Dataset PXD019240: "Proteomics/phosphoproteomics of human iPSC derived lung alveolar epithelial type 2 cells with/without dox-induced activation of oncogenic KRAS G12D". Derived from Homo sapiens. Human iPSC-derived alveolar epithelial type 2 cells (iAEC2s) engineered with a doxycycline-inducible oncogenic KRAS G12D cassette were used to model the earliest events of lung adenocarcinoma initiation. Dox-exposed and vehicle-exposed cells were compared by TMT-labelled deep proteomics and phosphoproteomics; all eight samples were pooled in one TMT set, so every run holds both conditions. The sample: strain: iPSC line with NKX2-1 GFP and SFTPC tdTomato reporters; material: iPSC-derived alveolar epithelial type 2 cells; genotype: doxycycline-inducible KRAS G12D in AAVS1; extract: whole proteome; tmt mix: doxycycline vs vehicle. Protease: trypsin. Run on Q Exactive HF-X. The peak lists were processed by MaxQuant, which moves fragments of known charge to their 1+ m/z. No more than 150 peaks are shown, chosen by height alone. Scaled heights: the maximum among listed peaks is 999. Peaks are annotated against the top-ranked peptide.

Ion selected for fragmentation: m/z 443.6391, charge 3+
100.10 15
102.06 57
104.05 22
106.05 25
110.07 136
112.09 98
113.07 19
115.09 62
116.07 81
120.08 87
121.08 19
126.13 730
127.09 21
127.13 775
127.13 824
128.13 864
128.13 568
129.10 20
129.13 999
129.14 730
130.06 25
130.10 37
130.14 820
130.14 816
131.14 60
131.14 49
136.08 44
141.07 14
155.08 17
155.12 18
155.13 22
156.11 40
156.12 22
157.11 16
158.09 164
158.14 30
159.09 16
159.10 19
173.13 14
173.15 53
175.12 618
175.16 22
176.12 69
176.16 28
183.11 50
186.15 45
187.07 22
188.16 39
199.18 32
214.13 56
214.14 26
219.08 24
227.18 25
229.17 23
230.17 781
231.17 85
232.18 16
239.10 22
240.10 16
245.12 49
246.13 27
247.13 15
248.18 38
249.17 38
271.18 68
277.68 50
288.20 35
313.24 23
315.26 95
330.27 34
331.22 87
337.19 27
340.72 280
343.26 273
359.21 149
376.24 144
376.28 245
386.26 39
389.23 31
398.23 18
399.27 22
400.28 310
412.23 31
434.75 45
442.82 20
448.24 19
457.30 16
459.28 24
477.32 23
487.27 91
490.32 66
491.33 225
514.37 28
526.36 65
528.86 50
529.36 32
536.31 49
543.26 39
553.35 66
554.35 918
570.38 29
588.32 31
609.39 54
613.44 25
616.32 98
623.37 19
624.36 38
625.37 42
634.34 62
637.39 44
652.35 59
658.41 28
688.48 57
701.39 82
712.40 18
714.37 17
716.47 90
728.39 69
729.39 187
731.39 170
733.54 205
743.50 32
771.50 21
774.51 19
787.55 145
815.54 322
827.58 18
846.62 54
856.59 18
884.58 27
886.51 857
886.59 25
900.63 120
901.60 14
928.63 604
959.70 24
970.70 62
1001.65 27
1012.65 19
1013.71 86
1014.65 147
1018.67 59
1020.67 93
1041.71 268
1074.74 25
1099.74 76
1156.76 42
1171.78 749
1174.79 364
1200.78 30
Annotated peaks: 102.06 imm E, 112.09 imm R-NH3, 126.13 reporter ion, 127.13 reporter ion, 127.13 reporter ion, 128.13 reporter ion, 128.13 reporter ion, 129.13 reporter ion, 129.14 reporter ion, 130.14 reporter ion, 130.14 reporter ion, 131.14 reporter ion, 131.14 reporter ion, 157.11 y1-H2O, 158.09 y1-NH3, 159.10 y1-NH3 isotope, 175.12 y1, 176.12 y1 isotope, 230.17 whole tag, 231.17 whole tag isotope, 232.18 whole tag 2nd isotope, 271.18 y2-NH3, 288.20 y2, 331.22 a1, 359.21 b1, 514.37 y4, 613.44 y5, 688.48 a2, 716.47 b2, 787.55 a3, 815.54 b3, 900.63 a4, 928.63 b4, 970.70 y6, 1013.71 a5, 1041.71 b5
Proposed peptide: (+229.16)-EK(+229.16)VLLLR 99%
Elemental formula: C56[13C]8H115N13[15N]2O14; Precursor mass error: -0.2 ppm; Intensity explained: 56%; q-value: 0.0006; Species: Homo sapiens; Stretches of unproven order: none